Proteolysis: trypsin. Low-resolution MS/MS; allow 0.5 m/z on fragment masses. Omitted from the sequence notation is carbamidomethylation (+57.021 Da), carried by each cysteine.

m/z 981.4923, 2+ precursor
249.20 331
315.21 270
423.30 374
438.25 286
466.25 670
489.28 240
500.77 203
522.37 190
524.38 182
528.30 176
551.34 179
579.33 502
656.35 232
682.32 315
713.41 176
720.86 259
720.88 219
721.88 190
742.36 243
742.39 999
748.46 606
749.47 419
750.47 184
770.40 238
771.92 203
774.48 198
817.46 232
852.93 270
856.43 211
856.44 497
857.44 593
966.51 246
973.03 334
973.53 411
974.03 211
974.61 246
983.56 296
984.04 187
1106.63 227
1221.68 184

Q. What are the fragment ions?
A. 423.30 is y3 +YLK | 522.37 is y4 +V | 748.46 is y6 +PE | 1106.63 is y9 +PNF | 817.46 is y13^2+ | 466.25 is b4 | 579.33 is b5 +L | 742.39 is b6 +Y | 856.44 is b7 +N | 656.35 is b11^2+ | 720.86 is b12^2+ +E | 770.40 is b13^2+ +V | 438.25 is a4 | 551.34 is a5

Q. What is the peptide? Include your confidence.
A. DVNHLYNPNFPEVYLK [confident]

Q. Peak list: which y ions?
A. y3, y4, y6, y9 and y13.